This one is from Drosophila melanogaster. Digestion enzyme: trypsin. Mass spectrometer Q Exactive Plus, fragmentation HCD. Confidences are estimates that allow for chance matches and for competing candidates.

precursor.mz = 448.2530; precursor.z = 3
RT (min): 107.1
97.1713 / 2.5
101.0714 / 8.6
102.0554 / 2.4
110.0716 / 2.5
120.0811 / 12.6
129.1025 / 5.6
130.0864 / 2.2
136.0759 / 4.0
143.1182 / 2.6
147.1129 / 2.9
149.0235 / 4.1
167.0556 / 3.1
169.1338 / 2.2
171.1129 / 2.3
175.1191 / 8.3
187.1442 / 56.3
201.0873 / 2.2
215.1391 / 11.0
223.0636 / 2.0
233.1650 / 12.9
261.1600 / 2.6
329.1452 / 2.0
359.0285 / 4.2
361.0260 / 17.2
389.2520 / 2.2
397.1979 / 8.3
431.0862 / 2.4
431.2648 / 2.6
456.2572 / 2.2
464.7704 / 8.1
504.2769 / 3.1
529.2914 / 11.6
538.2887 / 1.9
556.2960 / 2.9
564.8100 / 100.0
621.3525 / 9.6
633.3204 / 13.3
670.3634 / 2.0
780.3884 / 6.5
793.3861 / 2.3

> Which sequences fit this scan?
TLAEQINELRR (99%)

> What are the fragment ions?
101.0714 is Q immonium, 102.0554 is E immonium, 175.1191 is y1+, 187.1442 is a2+, 201.0873 is internal AE, 215.1391 is b2+, 329.1452 is internal AEQ, 456.2572 is y7-NH3++, 464.7704 is y7++, 529.2914 is y8++, 556.2960 is y9-NH3++, 564.8100 is y9++, 621.3525 is y10++, 670.3634 is y5-NH3+

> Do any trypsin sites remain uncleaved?
Yes, 1: after R10.